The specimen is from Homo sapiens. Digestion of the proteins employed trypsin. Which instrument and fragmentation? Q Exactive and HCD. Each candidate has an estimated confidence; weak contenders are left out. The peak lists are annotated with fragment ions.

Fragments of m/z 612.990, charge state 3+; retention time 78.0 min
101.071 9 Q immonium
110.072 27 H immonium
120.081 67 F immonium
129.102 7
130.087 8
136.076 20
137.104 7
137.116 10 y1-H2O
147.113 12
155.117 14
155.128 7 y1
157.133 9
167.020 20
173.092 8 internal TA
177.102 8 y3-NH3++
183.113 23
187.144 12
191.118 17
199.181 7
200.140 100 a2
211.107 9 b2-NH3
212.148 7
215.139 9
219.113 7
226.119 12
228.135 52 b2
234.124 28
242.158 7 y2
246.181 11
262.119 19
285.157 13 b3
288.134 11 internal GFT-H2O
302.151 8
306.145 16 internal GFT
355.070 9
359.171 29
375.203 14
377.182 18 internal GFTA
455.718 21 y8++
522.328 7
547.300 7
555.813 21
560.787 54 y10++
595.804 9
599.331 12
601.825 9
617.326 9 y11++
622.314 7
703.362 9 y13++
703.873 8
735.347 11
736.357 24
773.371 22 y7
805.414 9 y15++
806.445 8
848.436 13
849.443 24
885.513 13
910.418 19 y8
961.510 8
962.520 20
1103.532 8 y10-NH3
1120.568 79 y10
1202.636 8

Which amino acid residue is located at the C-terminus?
Lysine (K)

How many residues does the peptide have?
Number of residues: 17.

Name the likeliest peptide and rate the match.
NLGFTAIPLHGQMSQSK[+8.0142], very high

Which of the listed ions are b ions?
b2 and b3.